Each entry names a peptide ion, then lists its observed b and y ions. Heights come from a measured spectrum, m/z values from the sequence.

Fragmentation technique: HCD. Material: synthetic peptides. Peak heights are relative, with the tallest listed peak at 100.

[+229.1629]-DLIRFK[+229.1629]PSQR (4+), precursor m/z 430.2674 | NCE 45
175.119: 43 <y1> / 303.178: 5 <y2> / 345.197: 100 <b1> / 364.237: 11 <b4(2+)> / 390.210: 10 <y3> / 411.269: 2 <b6(3+)> / 422.764: 5 <y5(2+)> / 437.771: 2 <b5(2+)> /
458.281: 56 <b2> / 458.624: 2 <y9(3+)> / 487.262: 41 <y4> / 496.298: 7 <y6(2+)> / 515.317: 2 <b9(3+)> / 571.365: 16 <b3> / 874.535: 5 <b5>

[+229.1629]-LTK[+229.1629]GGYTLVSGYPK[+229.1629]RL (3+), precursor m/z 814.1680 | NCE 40
288.203: 9 <y2> / 343.254: 62 <b1> / 401.284: 9 <b3(2+)> / 429.794: 6 <b4(2+)> / 444.302: 35 <b2> / 458.305: 26 <b5(2+)> / 481.803: 4 <y6(2+)> / 539.837: 48 <b6(2+)> /
574.853: 8 <y8(2+)> / 590.361: 100 <b7(2+)> / 646.903: 49 <b8(2+)> / 696.437: 25 <b9(2+)> / 739.953: 9 <b10(2+)> / 742.514: 25 <y4> / 768.464: 7 <b11(2+)> / 801.560: 7 <b3> /
905.577: 6 <y5> / 915.603: 6 <b5> / 962.598: 9 <y6> / 999.101: 8 <y14(2+)> / 1049.630: 51 <y7> / 1077.151: 8 <b14(2+)> / 1078.666: 10 <b6> / 1148.699: 24 <y8> /
1179.714: 11 <b7> / 1261.783: 11 <y9> / 1292.798: 8 <b8> / 1362.831: 7 <y10> / 1391.866: 6 <b9> / 1639.937: 10 <y13> / 1698.983: 4 <b12>

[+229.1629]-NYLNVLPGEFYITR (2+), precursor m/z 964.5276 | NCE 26
175.119: 16 <y1> / 276.167: 5 <y2> / 344.213: 28 <b1> / 389.251: 2 <y3> / 507.276: 34 <b2> / 552.314: 4 <y4> / 620.361: 36 <b3> / 699.382: 23 <y5> /
734.403: 29 <b4> / 833.472: 55 <b5> / 885.446: 5 <y7> / 946.556: 100 <b6> / 982.499: 93 <y8> / 1095.583: 37 <y9> / 1100.630: 4 <b8> / 1194.652: 12 <y10> /
1229.673: 14 <b9> / 1308.695: 26 <y11> / 1421.779: 19 <y12> / 1584.842: 11 <y13> / 1753.936: 3 <b13>

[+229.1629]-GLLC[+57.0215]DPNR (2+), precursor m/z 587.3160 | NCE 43
175.119: 37 <y1> / 287.192: 15 <b1> / 289.162: 3 <y2> / 386.215: 100 <y3> / 400.276: 23 <b2> / 513.360: 10 <b3> / 673.390: 4 <b4> / 788.417: 15 <b5>

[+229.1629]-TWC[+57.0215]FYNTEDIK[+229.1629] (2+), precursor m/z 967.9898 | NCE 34
331.218: 39 <b1> / 376.276: 54 <y1> / 489.360: 100 <y2> / 517.297: 22 <b2> / 604.387: 19 <y3> / 677.328: 26 <b3> / 733.429: 10 <y4> / 824.396: 21 <b4> /
834.477: 15 <y5> / 948.520: 20 <y6> / 987.460: 19 <b5> / 1101.503: 13 <b6> / 1111.583: 16 <y7> / 1202.550: 6 <b7> / 1258.652: 13 <y8> / 1331.593: 8 <b8> /
1418.682: 11 <y9> / 1446.620: 34 <b9> / 1559.704: 6 <b10> / 1604.762: 6 <y10>

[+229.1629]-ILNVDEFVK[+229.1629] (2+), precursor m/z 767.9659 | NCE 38
343.254: 100 <b1> / 376.276: 87 <y1> / 456.338: 51 <b2> / 475.344: 31 <y2> / 570.381: 57 <b3> / 622.413: 35 <y3> / 669.450: 20 <b4> / 751.455: 48 <y4> /
784.477: 52 <b5> / 866.482: 33 <y5> / 913.519: 34 <b6> / 965.551: 15 <y6> / 1060.588: 27 <b7> / 1079.593: 26 <y7> / 1159.656: 18 <b8> / 1192.677: 40 <y8>

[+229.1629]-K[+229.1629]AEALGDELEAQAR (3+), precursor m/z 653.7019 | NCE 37
175.119: 41 <y1> / 246.156: 8 <y2> / 294.218: 15 <b1(2+)> / 329.736: 12 <b2(2+)> / 374.215: 5 <y3> / 394.258: 100 <b3(2+)> / 429.776: 55 <b4(2+)> / 445.252: 40 <y4> /
486.318: 24 <b5(2+)> / 514.829: 11 <b6(2+)> / 572.342: 76 <b7(2+)> / 574.294: 14 <y5> / 587.428: 4 <b1> / 636.864: 62 <b8(2+)> / 658.465: 2 <b2> / 687.378: 15 <y6> /
693.406: 20 <b9(2+)> / 757.927: 20 <b10(2+)> / 787.508: 6 <b3> / 793.445: 5 <b11(2+)> / 816.421: 21 <y7> / 857.475: 1 <b12(2+)> / 858.545: 4 <b4> / 892.993: 4 <b13(2+)> /
931.448: 5 <y8> / 988.469: 19 <y9> / 1101.553: 8 <y10> / 1143.677: 2 <b7> / 1172.591: 8 <y11> / 1272.720: 2 <b8> / 1301.633: 3 <y12> / 1372.670: 6 <y13>

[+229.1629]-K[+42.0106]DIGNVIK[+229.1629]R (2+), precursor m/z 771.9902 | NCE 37
175.119: 56 <y1> / 400.276: 46 <b1> / 458.301: 5 <y6(2+)> / 514.843: 55 <y7(2+)> / 515.303: 100 <b2> / 532.377: 11 <y2> / 572.356: 5 <y8(2+)> / 628.387: 15 <b3> /
645.461: 7 <y3> / 684.934: 20 <b8(2+)> / 685.408: 17 <b4> / 744.529: 6 <y4> / 799.451: 29 <b5> / 858.572: 5 <y5> / 898.520: 27 <b6> / 915.594: 28 <y6> /
1028.678: 64 <y7> / 1143.705: 30 <y8>

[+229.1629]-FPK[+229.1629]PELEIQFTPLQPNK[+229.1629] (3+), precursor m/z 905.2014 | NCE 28
376.276: 4 <y1> / 377.239: 12 <b1> / 463.287: 23 <y6(2+)> / 513.811: 6 <y7(2+)> / 529.326: 7 <b5(2+)> / 585.868: 6 <b6(2+)> / 587.371: 70 <y3> / 650.389: 20 <b7(2+)> /
706.931: 30 <b8(2+)> / 715.430: 12 <y4> / 770.961: 65 <b9(2+)> / 828.514: 6 <y5> / 844.495: 44 <b10(2+)> / 895.019: 100 <b11(2+)> / 925.567: 70 <y6> / 1000.087: 15 <b13(2+)> /
1026.615: 14 <y7> / 1064.116: 27 <b14(2+)> / 1169.183: 12 <y16(2+)> / 1173.683: 11 <y8> / 1299.771: 4 <b7> / 1412.855: 4 <b8>

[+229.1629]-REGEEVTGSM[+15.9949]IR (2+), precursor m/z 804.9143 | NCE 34
175.119: 100 <y1> / 288.203: 20 <y2> / 386.271: 51 <b1> / 515.314: 27 <b2> / 544.283: 8 <b8(2+)> / 572.335: 4 <b3> / 579.292: 6 <y5> / 587.799: 16 <b9(2+)> /
661.316: 15 <b10(2+)> / 701.378: 40 <b4> / 779.408: 20 <y7> / 830.421: 34 <b5> / 908.451: 10 <y8> / 929.489: 9 <b6> / 1030.537: 15 <b7> / 1094.515: 9 <y10> /
1174.590: 5 <b9> / 1223.557: 9 <y11>

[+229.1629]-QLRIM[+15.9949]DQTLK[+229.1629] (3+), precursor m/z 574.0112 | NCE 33
376.276: 50 <y1> / 489.360: 50 <y2> / 501.784: 100 <b6(2+)> / 590.407: 50 <y3> / 718.466: 75 <y4>

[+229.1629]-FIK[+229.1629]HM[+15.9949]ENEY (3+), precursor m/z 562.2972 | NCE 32
182.081: 15 <y1> / 311.124: 2 <y2> / 377.239: 5 <b1> / 424.294: 44 <b3(2+)> / 425.167: 2 <y3> / 490.323: 4 <b2> / 492.823: 100 <b4(2+)> / 566.341: 17 <b5(2+)> /
630.862: 16 <b6(2+)> / 687.884: 20 <b7(2+)> / 752.405: 12 <b8(2+)> / 847.581: 1 <b3>

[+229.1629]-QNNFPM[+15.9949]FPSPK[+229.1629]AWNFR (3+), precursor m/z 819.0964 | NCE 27
120.081: 29 <immonium F> / 175.119: 22 <y1> / 322.187: 6 <y2> / 358.229: 31 <b1> / 436.230: 7 <y3> / 472.272: 15 <b2> / 574.332: 43 <y7(2+)> / 586.315: 41 <b3> /
666.375: 96 <y9(2+)> / 693.347: 15 <y5> / 733.383: 100 <b4> / 739.909: 33 <y10(2+)> / 861.953: 40 <y12(2+)> / 881.971: 11 <b11(2+)> / 935.487: 8 <y13(2+)> / 977.471: 18 <b6> /
992.509: 8 <y14(2+)> / 1010.529: 9 <b13(2+)> / 1049.530: 15 <y15(2+)> / 1067.551: 7 <b14(2+)> / 1124.540: 14 <b7> / 1141.085: 8 <b15(2+)> / 1147.657: 17 <y7> / 1331.742: 21 <y9>

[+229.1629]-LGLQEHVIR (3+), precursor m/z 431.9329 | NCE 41
175.119: 48 <y1> / 262.669: 14 <y4(2+)> / 288.203: 25 <y2> / 343.254: 32 <b1> / 387.271: 42 <y3> / 400.276: 100 <b2> / 513.360: 42 <b3> / 524.330: 26 <y4> /
641.418: 18 <b4> / 653.373: 9 <y5> / 770.461: 8 <b5> / 781.432: 3 <y6> / 951.537: 3 <y8>